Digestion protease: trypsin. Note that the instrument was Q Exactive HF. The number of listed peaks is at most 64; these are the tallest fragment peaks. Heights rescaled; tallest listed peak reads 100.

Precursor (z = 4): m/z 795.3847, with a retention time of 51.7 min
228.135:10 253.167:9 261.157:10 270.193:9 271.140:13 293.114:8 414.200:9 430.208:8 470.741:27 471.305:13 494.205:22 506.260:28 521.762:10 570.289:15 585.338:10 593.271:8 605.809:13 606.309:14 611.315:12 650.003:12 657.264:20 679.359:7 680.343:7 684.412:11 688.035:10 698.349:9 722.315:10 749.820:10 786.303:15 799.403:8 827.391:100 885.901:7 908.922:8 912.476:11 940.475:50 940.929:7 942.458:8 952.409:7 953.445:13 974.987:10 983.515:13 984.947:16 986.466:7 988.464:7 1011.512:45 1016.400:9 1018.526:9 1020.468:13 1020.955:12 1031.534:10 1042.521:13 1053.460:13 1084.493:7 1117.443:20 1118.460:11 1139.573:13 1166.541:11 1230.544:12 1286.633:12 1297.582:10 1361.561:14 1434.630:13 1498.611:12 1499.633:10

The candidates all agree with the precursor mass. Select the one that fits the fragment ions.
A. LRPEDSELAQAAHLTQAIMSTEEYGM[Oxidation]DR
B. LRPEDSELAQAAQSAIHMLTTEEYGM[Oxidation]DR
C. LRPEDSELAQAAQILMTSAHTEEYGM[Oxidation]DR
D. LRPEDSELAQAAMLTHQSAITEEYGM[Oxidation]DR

B; LRPEDSELAQAAQSAIHMLTTEEYGM[Oxidation]DR. Tally of matched b and y ions: 19 for A, 25 for B, 19 for C and 19 for D.

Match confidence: 99%
Assignments:
253.167	b2-NH3
270.193	b2
271.140	AQA internal
293.114	EY internal
414.200	b7++
430.208	y4-CH4SO
470.741	b8++
494.205	y4
506.260	b9++
570.289	b10++
593.271	y5-CH4SO
605.809	b11++
606.309	b11++ isotope
611.315	b5
657.264	y5
680.343	b6-H2O
698.349	b6
722.315	y6-CH4SO
749.820	y12++
786.303	y6
827.391	b7
912.476	a8
940.475	b8
952.409	y8-CH4SO
974.987	b18++
983.515	a9
984.947	y17++
988.464	y18-CH4SO++
1011.512	b9
1016.400	y8
1020.468	y18++
1031.534	b19++
1084.493	y19++
1117.443	y9
1139.573	b10
1166.541	y10-CH4SO
1230.544	y10
1297.582	y11-CH4SO
1361.561	y11
1434.630	y12-CH4SO